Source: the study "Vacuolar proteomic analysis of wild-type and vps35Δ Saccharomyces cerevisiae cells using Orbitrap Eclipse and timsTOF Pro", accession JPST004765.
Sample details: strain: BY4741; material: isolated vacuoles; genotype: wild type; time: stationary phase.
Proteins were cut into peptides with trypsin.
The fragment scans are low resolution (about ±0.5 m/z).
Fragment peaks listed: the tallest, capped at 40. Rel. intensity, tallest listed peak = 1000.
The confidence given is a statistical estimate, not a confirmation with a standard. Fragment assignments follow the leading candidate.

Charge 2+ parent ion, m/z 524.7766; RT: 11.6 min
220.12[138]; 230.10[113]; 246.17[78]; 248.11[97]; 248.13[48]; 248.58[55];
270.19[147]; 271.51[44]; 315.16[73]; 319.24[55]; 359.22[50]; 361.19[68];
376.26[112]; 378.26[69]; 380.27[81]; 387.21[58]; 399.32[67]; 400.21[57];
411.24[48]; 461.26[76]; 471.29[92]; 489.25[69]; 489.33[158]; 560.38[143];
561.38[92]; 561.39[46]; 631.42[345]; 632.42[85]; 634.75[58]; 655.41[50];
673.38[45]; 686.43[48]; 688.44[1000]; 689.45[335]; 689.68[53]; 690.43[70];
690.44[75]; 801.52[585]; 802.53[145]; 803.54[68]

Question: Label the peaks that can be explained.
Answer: 319.24 -> y3 +TAK | 376.26 -> y4 +G | 489.33 -> y5 +I | 560.38 -> y6 +A | 631.42 -> y7 +A | 688.44 -> y8 +G | 801.52 -> y9 +L | 248.11 -> b2 +SC[+57.0215] | 361.19 -> b3 +L | 673.38 -> b7 | 359.22 -> y4-NH3 | 230.10 -> b2-H2O | 655.41 -> b7-H2O | 220.12 -> a2 | 461.26 -> a5 | 471.29 -> y5-H2O or b5-H2O | 632.42 -> y7 isotope | 689.45 -> y8 isotope | 802.53 -> y9 isotope

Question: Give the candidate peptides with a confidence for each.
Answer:
  SC[+57.0215]LGAAIGTAK (99%)

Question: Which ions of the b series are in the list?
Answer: b2, b3 and b7.

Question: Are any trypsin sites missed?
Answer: Missed cleavages: none.

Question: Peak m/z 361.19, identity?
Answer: m/z 361.19, ion b3, the first 3 residues (SCL), charge 1+.

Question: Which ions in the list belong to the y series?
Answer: y3, y4, y5, y6, y7, y8 and y9.